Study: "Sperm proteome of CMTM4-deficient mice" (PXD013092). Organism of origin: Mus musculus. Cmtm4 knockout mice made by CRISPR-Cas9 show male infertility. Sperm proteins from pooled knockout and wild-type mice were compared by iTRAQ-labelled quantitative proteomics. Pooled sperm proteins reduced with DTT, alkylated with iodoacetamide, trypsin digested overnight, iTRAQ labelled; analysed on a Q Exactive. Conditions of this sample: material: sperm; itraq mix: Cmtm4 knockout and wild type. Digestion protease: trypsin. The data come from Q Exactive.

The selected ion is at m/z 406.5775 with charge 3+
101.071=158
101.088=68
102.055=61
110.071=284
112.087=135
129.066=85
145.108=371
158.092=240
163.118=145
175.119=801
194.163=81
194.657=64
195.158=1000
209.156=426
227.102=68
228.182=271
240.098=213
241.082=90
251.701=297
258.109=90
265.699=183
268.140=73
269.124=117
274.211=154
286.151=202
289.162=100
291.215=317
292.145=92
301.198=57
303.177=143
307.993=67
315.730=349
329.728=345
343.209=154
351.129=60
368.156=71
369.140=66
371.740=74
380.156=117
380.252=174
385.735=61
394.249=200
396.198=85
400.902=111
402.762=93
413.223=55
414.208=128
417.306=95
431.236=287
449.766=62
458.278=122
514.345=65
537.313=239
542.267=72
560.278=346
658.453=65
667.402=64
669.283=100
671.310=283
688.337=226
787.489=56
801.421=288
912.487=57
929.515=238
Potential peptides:
  [iTRAQ4plex]-K[iTRAQ4plex]LQEQQR [very high, 99%]
Molecular formula: C46[13C]6H92N16[15N]2O15 | Monoisotopic mass: 1216.7132 Da | Share of listed intensity explained: 52% | Bond coverage: 6 of 6 | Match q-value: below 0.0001 | Protein match: Nucleobindin-1 (Nucb1, Q02819) | Position in protein: 204-210 | Protein's organism: Mus musculus | Neutral mass: 1216.711 Da | Order not fixed by the main ion series: none
Peak identities:
- 175.119: y(1)
- 303.177: y(2)
- 431.236: y(3)
- 560.278: y(4)
- 688.337: y(5)
- 801.421: y(6)
- 417.306: b(1)
- 209.156: b(1)++
- 265.699: b(2)++
- 658.453: b(3)
- 329.728: b(3)++
- 787.489: b(4)
- 394.249: b(4)++
- 458.278: b(5)++
- 158.092: y(1)-NH3
- 286.151: y(2)-NH3
- 413.223: y(3)-H2O
- 414.208: y(3)-NH3
- 542.267: y(4)-H2O
- 671.310: y(5)-NH3
- 385.735: b(4)-NH3++
- 449.766: b(5)-NH3++
- 400.902: p-NH3+++
- 240.098: internal-QE-H2O
- 258.109: internal-QE
- 101.071: immonium Q
- 102.055: immonium E
- 112.087: immonium R-NH3
- 145.108: tag ion